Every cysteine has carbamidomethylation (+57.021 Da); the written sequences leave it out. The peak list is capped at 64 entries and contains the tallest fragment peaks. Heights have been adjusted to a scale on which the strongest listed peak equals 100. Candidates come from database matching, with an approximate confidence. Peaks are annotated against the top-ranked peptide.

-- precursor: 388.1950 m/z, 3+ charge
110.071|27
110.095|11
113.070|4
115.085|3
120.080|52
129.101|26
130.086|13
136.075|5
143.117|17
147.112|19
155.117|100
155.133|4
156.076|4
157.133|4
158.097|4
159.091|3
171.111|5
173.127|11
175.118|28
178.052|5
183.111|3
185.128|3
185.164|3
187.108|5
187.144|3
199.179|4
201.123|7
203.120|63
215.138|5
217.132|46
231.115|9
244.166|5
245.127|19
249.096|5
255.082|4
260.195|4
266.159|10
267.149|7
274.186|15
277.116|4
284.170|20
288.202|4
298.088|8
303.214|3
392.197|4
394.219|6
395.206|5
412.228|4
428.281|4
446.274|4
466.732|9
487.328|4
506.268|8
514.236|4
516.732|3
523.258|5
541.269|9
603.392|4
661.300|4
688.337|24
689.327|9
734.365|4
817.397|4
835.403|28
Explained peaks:
| m/z | ion |
|---|---|
| 147.112 | y1+ |
| 284.170 | y2+ |
| 412.228 | y3+ |
| 541.269 | y4+ |
| 688.337 | y5+ |
| 835.403 | y6+ |
| 466.732 | y7++ |
| 231.115 | b2+ |
| 129.101 | y1-H2O+ |
| 130.086 | y1-NH3+ |
| 266.159 | y2-H2O+ |
| 394.219 | y3-H2O+ |
| 395.206 | y3-NH3+ |
| 523.258 | y4-H2O+ |
| 817.397 | y6-H2O+ |
| 203.120 | a2+ |
| 392.197 | internal PFF |
| 110.071 | imm. H |
| 120.080 | imm. F |
What it could be: {"VMPFFEQHK": "confident, 99%"}
Modifications: none
Formula: C55H79N13O13S
Monoisotopic mass: 1161.5641 Da
Matched intensity: 45%
Bonds covered: 7 of 8

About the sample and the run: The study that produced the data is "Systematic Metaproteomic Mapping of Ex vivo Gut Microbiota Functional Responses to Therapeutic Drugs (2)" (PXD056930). Recorded for this sample: organism: human gut metagenome; material: feces (ex vivo cultured gut microbiota). Proteolysis: trypsin. Instrument: Orbitrap Exploris 480; fragmentation: HCD.